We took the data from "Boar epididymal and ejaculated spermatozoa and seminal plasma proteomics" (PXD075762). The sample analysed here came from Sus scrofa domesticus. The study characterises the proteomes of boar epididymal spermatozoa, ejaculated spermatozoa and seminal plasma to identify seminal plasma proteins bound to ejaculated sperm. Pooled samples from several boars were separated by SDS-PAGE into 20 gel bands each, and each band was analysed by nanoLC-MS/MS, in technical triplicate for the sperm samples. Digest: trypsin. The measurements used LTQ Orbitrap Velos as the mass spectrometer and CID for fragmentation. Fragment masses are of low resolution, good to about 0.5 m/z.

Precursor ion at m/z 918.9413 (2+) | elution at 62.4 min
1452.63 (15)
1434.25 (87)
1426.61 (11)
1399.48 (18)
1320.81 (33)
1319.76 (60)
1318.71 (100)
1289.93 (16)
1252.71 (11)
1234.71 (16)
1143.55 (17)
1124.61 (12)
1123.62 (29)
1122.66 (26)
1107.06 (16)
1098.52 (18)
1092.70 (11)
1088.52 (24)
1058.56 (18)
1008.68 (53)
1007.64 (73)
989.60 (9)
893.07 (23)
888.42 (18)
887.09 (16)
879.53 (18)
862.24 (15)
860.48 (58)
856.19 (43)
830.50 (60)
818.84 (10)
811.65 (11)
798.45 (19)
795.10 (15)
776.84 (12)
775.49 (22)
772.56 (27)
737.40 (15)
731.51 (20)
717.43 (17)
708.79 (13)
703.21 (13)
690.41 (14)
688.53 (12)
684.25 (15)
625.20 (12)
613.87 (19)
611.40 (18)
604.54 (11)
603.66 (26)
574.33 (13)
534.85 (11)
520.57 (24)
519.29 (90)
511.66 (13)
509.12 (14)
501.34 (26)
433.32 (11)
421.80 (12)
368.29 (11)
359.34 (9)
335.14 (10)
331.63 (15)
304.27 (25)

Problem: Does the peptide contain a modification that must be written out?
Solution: No reportable modification.

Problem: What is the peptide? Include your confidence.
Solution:
1) STSKDPVDFEQWIER (0.99)

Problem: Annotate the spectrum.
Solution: {"y2 +ER": 304.27, "y5 +QWI": 731.51, "y6 +E": 860.48, "y7 +F": 1007.64, "y8 +D": 1122.66, "y9++ +V": 611.40, "y10 +P": 1318.71, "y11++ +D": 717.43, "b5": 519.29, "b8 +PVD": 830.50, "b11 +FEQ": 1234.71, "y7-H2O": 989.60, "b5-H2O": 501.34, "b10-H2O": 1088.52, "y7 isotope": 1008.68, "y10 isotope": 1319.76}